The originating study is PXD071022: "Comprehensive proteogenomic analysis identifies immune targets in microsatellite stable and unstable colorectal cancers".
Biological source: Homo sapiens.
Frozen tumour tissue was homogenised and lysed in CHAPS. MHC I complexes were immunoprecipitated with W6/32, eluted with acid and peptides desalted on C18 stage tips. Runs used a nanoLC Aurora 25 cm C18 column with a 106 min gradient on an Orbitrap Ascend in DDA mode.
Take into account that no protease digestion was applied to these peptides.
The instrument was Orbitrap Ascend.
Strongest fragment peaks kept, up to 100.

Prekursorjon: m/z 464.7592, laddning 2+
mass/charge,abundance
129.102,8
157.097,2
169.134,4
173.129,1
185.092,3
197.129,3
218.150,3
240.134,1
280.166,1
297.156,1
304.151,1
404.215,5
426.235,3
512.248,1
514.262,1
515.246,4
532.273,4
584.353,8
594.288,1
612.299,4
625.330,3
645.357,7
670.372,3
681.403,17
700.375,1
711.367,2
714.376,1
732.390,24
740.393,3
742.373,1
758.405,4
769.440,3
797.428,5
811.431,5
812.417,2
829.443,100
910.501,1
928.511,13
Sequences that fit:
  VPSLQGEKA [very strong]
Modified residues: none
Monoisotopic mass: 927.5025 Da
Intensity explained: 74%
Source protein: Protein max (MAX, P61244)
Residues: 50-58
Explained peaks:
- y2, 218.150
- y4, 404.215
- y5, 532.273
- y6, 645.357
- y7, 732.390
- y8, 829.443
- b2, 197.129
- b7, 711.367
- y5-H2O, 514.262
- y5-NH3, 515.246
- y7-H2O, 714.376
- y8-H2O, 811.431
- y8-NH3, 812.417
- a2, 169.134
- parent, 928.511
- internal PS-CO, 157.097
- internal PS, 185.092
- internal PSLQ, 426.235
- internal PSLQGE, 612.299